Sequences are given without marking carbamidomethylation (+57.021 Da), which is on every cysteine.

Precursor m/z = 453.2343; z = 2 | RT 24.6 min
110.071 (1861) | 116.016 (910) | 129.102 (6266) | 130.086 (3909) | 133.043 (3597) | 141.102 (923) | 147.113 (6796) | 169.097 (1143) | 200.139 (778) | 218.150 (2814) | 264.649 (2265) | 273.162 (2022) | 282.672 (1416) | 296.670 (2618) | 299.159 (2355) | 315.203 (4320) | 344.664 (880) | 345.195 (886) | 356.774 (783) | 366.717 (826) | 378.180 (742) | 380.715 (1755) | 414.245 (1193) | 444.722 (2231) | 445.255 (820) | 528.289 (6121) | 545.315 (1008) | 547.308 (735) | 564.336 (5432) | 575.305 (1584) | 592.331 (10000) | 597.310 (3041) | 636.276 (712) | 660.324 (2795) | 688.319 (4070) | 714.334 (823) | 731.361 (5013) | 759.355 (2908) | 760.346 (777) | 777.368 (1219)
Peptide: RISGNCAK
Posterior probability: 99%
Close rivals: -
Mods: only the fixed ones; Theoretical neutral mass: 904.4549 Da; Intensity explained: 53%; Cleavages seen: 5 of 7; Protein match: Small ribosomal subunit protein bS18 (rpsR, A0A857DKI2); Stretches of unproven order: R1-I2, S3-G4
Annotation:
110.071 (1861) "?" | 116.016 (910) "?" | 129.102 (6266) "y1-H2O" | 130.086 (3909) "y1-NH3" | 133.043 (3597) "immonium C(cam)" | 141.102 (923) "?" | 147.113 (6796) "y1" | 169.097 (1143) "?" | 200.139 (778) "y2-H2O" | 218.150 (2814) "y2" | 264.649 (2265) "b5^2" | 273.162 (2022) "?" | 282.672 (1416) "?" | 296.670 (2618) "?" | 299.159 (2355) "?" | 315.203 (4320) "?" | 344.664 (880) "b6^2" | 345.195 (886) "?" | 356.774 (783) "?" | 366.717 (826) "?" | 378.180 (742) "y3" | 380.715 (1755) "?" | 414.245 (1193) "b4" | 444.722 (2231) "precursor-NH3^2" | 445.255 (820) "?" | 528.289 (6121) "b5" | 545.315 (1008) "?" | 547.308 (735) "?" | 564.336 (5432) "?" | 575.305 (1584) "?" | 592.331 (10000) "?" | 597.310 (3041) "?" | 636.276 (712) "y6" | 660.324 (2795) "a6" | 688.319 (4070) "b6" | 714.334 (823) "?" | 731.361 (5013) "a7" | 759.355 (2908) "b7" | 760.346 (777) "?" | 777.368 (1219) "?"

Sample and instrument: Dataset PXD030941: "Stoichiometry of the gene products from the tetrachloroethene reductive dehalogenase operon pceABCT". In terms of species, the sample is from Dehalobacter restrictus. Peptides were produced with trypsin as the protease. The fragmentation method was HCD, and the measurements were made on Orbitrap Exploris 480.